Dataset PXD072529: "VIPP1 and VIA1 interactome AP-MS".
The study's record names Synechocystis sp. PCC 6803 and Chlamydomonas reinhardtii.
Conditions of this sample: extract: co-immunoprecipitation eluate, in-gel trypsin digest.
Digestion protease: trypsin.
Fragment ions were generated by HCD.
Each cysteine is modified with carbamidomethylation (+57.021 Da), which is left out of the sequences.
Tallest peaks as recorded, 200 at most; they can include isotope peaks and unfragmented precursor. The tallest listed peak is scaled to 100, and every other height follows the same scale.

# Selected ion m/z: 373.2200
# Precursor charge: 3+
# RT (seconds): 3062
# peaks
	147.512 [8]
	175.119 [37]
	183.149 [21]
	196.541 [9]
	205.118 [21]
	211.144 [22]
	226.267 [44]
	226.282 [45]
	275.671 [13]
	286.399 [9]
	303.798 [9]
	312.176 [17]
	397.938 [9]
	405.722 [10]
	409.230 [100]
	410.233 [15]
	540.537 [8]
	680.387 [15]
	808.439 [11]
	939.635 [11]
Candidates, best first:
  PLVGAGTIPHR (99%)
Mods: none
Monoisotopic mass: 1116.6404 Da
Mass error: -2.0 ppm
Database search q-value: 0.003
Neutral mass: 1116.638 Da
Termini: one end was not made by the enzyme
Stretches of unproven order: P1-L2, G4-A5, G6-I8
Ions assigned: {"175.119": "y1", "183.149": "a2", "205.118": "y3^2", "211.144": "b2", "312.176": "y2", "409.230": "y3", "410.233": "y3 iso1", "680.387": "y6", "808.439": "y8"}